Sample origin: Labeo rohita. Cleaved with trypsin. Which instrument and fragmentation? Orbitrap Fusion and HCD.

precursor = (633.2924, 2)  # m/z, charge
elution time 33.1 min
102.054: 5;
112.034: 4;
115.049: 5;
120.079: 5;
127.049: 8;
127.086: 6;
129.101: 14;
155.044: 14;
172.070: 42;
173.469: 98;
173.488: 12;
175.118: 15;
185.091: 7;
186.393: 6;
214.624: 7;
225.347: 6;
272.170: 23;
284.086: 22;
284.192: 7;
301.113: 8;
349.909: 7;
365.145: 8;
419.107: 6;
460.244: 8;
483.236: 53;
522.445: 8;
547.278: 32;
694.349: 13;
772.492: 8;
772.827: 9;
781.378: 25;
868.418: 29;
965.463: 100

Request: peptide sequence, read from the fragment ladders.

Precursor at m/z 633.2924 and 2+, hence neutral mass 1264.570 Da.

y ions read from the C-terminal end; the starting point is water plus a proton (19.018):
y1 175.118: +156.100 = R
y2 272.170: +97.052 = P
y4 460.244: +188.074 = a gap (could be G + M, or S + T, in either order)
y5 547.278: +87.034 = S
y6 694.349: +147.071 = F
y7 781.378: +87.029 = S
y8 868.418: +87.040 = S
y9 965.463: +97.045 = P
Between the last y ion and the whole peptide (MH+): 300.11 = a gap (could be H + Y, or N + W, in either order)

b series, read from the N-terminus, beginning at a proton (1.007):
b2 172.070: +171.063 = a gap (could be G + N, in either order)
b3 301.113: +129.043 = E

Putting the steps together: [171.063 Da]EPSSFS[188.074 Da]PR. This is not a full sequence.

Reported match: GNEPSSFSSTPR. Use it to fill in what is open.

171.063 = GN (calculated 171.064)
188.074 = ST (calculated 188.080)
Peptide mass: 1264.568 Da (calculated).

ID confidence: near certain, 99%
Ions assigned:
ion	m/z
imm E	102.054
imm F	120.079
b2-NH3	155.044
b2	172.070
y1	175.118
PS internal	185.091
y2	272.170
b3-NH3	284.086
b3	301.113
y4	460.244
y9²⁺	483.236
y5	547.278
y6	694.349
y7	781.378
y8	868.418
y9	965.463